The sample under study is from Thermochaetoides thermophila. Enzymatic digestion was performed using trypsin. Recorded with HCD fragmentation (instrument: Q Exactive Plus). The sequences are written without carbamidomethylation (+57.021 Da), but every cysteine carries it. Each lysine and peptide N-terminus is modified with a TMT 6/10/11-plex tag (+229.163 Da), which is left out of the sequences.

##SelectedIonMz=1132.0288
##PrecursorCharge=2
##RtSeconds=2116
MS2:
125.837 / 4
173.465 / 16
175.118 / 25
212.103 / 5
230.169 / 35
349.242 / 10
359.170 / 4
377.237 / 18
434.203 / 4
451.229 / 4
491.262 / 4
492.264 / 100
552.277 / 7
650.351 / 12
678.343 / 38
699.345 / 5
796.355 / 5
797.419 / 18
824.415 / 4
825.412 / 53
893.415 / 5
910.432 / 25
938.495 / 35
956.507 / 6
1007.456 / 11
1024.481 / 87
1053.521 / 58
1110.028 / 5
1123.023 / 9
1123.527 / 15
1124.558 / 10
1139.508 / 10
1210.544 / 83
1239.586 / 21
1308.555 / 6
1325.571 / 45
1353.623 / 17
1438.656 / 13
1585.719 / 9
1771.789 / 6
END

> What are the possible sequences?
FDWFLN(+0.98)ADNPNFTFER
Estimated confidence: high

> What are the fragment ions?
175.118 y1; 212.103 NP internal; 230.169 cleaved tag; 349.242 a1; 359.170 PNF internal; 377.237 b1; 434.203 y3-NH3; 451.229 y3; 492.264 b2; 552.277 y4; 650.351 a3; 678.343 b3; 699.345 y5; 796.355 y6-NH3; 797.419 a4; 825.412 b4; 893.415 y7-NH3; 910.432 y7; 938.495 b5; 1007.456 y8-NH3; 1024.481 y8; 1053.521 b6; 1123.023 prec-H2O 2+; 1123.527 prec-NH3 2+; 1124.558 b7; 1139.508 y9; 1210.544 y10; 1239.586 b8; 1308.555 y11-NH3; 1325.571 y11; 1353.623 b9; 1438.656 y12; 1585.719 y13; 1771.789 y14

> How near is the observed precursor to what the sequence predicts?
From the calculated m/z, 1132.0365, an error of -6.8 ppm follows.

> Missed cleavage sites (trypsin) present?
No missed sites.

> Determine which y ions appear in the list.
y1, y3, y4, y5, y7, y8, y9, y10, y11, y12, y13 and y14.